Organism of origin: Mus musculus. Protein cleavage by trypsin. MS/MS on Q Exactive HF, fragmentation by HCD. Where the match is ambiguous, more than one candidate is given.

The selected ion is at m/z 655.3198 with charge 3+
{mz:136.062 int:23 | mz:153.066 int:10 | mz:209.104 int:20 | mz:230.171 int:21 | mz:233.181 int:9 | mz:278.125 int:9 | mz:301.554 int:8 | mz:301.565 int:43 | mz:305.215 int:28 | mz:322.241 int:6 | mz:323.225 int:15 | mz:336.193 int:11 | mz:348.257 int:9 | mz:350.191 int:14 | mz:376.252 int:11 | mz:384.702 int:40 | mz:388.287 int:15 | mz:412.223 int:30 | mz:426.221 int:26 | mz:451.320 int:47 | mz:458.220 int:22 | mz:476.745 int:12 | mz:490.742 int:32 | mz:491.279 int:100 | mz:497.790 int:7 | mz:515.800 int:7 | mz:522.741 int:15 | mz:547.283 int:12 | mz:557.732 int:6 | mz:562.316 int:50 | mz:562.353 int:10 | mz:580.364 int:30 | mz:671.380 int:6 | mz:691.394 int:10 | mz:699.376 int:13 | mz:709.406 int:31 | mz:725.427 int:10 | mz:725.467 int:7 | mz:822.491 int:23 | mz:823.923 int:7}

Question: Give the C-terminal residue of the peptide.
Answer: Lysine (K).

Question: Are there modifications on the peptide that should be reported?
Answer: Yes - a TMTpro tag on the N-terminus, phosphorylation on S5, oxidation on M6 and a TMTpro tag on K11.

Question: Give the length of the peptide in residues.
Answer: Residues: 11.

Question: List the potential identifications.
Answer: (+304.21)-ADAHS(+79.97)M(+15.99)ELEEK(+304.21)
Assignment confidence: almost certain, 99%

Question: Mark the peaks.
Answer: 209.10 int AH, 305.22 whole tag, 348.26 a1, 350.19 b4^2+, 376.25 b1, 384.70 b5-H3PO4^2+, 451.32 y1, 458.22 b6-H3PO4^2+, 491.28 b2, 522.74 b7-H3PO4^2+, 562.32 b3, 562.35 y2-H2O, 580.36 y2, 671.38 a4, 691.39 y3-H2O, 699.38 b4, 709.41 y3, 822.49 y4

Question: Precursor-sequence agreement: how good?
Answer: The theoretical m/z is 655.3158, which gives an error of +6.1 ppm.